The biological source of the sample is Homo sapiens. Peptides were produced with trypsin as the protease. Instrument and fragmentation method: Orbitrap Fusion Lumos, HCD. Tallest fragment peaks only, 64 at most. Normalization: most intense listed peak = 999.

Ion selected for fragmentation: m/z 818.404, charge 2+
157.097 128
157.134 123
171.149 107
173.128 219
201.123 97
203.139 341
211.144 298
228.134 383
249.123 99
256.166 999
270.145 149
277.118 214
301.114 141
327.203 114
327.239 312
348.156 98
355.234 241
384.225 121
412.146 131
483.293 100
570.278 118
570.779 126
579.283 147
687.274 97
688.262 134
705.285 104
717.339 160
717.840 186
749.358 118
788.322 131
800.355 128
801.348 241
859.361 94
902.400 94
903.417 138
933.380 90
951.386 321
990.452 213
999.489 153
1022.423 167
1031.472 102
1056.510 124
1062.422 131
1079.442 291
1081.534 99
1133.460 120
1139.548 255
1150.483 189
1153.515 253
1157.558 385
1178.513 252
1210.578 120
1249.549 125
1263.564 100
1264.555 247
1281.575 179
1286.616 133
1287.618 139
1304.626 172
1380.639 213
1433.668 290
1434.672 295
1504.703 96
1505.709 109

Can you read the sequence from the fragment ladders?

The precursor is at m/z 818.404, its charge is 2+, and its neutral mass is 1634.793 Da.

y ladder (C-terminus first), start = water + proton (19.018):
y2 203.139: +184.121 = a gap that may be A + L/I (this step gives no order)
y? 903.417: +700.278 = an open gap
y? 990.452: +87.035 = S
y? 1153.515: +163.063 = Y
y? 1281.575: +128.060 = Q
y? 1380.639: +99.064 = V
The last y ion falls 255.16 short of MH+, which corresponds to a gap that may be R + V (this step gives no order)

b series from the N-terminal end, starting value H+ (1.007):
b? 157.097: +156.090 = a gap that may be R, or G + V (this step gives no order)
b? 256.166: +99.069 = V
b? 355.234: +99.068 = V
b? 483.293: +128.059 = Q
b? 999.489: +516.196 = an open gap
b? 1056.510: +57.021 = G
b? 1157.558: +101.048 = T
b? 1304.626: +147.068 = F
b? 1433.668: +129.042 = E
b? 1504.703: +71.035 = A
Going from the last b ion to the whole peptide (MH+ minus water): 113.09 = L/I

Across the two ladders, b 999.489 to the complement of y 903.417: 266.10 = a gap that may be E + H (this step gives no order)

Together the steps give [156.090]VVQYS[266.10]GTFEAL, with each open stretch written as its mass. Each L may be isoleucine.

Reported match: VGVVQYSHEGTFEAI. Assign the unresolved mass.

The gap of 156.090 is VG, calculated 156.090.
The gap of 266.10 is HE, calculated 266.102.
Its calculated mass is 1634.794 Da, and the precursor gives 1634.793.

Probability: 0.99
Interpreted peaks:
ion	m/z
b3	256.166
b11	1157.558
internal-VQ	228.134
y2	203.139
a4	327.239
b13 13C	1434.672
b13	1433.668
b11-H2O	1139.548
y10	1153.515
y11-NH3	1264.555
b4	355.234
internal-FE	277.118
y9	990.452
y12	1380.639
b13++ 13C	717.840
y11	1281.575
b12	1304.626
b13++	717.339
b9	999.489
b11++	579.283
b12-H2O 13C	1287.618
y8	903.417
b12-H2O	1286.616
b2	157.097
b11-H2O++ 13C	570.779
b10	1056.510
internal-GVVQ	384.225
b11-H2O++	570.278
internal-VVQ	327.203
b14 13C	1505.709
y11-H2O	1263.564
b5	483.293
internal-TF	249.123
internal-FEA	348.156
b14	1504.703